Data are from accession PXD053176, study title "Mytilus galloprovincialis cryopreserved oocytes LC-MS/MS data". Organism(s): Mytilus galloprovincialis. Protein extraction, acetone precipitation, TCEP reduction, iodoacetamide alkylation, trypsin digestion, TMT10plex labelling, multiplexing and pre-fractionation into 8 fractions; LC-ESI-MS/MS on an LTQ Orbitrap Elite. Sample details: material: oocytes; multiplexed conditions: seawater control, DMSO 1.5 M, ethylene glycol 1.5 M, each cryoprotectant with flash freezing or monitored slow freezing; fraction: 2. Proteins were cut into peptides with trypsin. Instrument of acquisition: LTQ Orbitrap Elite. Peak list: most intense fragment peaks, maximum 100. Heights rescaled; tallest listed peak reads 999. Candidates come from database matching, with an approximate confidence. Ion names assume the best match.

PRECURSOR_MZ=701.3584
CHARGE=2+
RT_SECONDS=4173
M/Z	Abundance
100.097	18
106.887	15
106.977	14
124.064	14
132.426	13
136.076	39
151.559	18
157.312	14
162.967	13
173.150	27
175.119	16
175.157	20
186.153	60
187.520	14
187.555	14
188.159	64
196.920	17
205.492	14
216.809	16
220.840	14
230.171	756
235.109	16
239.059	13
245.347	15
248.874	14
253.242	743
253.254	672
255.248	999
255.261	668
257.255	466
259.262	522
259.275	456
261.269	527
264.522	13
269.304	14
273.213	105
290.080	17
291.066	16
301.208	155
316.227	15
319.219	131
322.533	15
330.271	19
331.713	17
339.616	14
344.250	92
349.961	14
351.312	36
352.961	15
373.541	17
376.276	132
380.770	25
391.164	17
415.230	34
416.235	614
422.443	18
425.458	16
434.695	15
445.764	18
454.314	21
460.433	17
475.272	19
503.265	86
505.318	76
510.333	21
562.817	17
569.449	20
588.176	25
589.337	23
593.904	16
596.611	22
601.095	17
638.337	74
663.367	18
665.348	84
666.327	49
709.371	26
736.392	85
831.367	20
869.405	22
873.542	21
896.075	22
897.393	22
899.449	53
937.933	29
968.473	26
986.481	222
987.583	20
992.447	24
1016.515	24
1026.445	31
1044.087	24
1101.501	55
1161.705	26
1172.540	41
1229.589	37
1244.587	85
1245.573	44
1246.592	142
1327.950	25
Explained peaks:
- y(1) +K[TMT6plex], 376.276
- y(2) +E, 505.318
- y(3) +C[Carbamidomethyl], 665.348
- y(4) +A, 736.392
- y(5) +Y, 899.449
- y(6) +S, 986.481
- y(7) +N[Deamidated], 1101.501
- b(1) +[TMT6plex]-A, 301.208
- b(2) +N[Deamidated], 416.235
- b(3) +S, 503.265
- b(4) +Y, 666.327
- b(6) +AC[Carbamidomethyl], 897.393
- b(7) +E, 1026.445
- y(6)-H2O, 968.473
- a(1), 273.213
- a(3), 475.272
- a(4), 638.337
- a(6), 869.405
- immonium Y, 136.076
- whole tag, 230.171
Potential peptides:
  [TMT6plex]-AN[Deamidated]SYAC[Carbamidomethyl]EK[TMT6plex] (99%)
Modifications: a TMT 6/10/11-plex tag on the N-terminus, deamidation on N2, carbamidomethylation on C6 and a TMT 6/10/11-plex tag on K8; Monoisotopic mass: 1400.7012 Da; Explained intensity: 28%; Source protein: Perilipin-2 (MGAL_10B009849, A0A8B6C3Q2); Residues: 86-93; Observed mass: 1400.702 Da; Residues the ladder does not order: none